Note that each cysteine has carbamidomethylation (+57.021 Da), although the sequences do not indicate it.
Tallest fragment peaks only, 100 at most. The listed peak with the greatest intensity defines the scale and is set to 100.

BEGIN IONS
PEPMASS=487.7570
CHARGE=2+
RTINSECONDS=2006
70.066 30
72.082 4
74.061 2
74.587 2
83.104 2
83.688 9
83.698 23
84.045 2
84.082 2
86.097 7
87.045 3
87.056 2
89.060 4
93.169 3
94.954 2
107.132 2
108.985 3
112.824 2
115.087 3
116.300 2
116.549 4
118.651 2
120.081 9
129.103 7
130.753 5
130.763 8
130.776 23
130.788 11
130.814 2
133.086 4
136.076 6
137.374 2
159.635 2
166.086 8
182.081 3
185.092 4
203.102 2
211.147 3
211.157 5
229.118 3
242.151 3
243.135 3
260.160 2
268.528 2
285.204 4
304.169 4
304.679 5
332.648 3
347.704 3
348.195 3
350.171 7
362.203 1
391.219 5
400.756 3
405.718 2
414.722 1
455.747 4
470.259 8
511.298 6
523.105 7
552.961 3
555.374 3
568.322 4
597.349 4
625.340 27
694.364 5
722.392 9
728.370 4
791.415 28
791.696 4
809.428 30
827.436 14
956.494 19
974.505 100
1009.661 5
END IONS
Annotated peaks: 70.066 P immonium, 84.045 E-H2O immonium, 84.082 K-NH3 immonium, 120.081 F immonium, 166.086 y1, 285.204 b2, 304.169 b6-H2O^2, 350.171 y3, 511.298 b4, 568.322 b5, 597.349 a6, 625.340 b6, 722.392 b7, 791.415 b8-H2O, 809.428 b8, 974.505 prec
Shortlist:
- RKPEGGPSF | high
Modified residues: none | Formula: C43H67N13O13

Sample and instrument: Origin (species): Homo sapiens. Protease digestion: not performed. The experiment used Q Exactive HF as its mass spectrometer.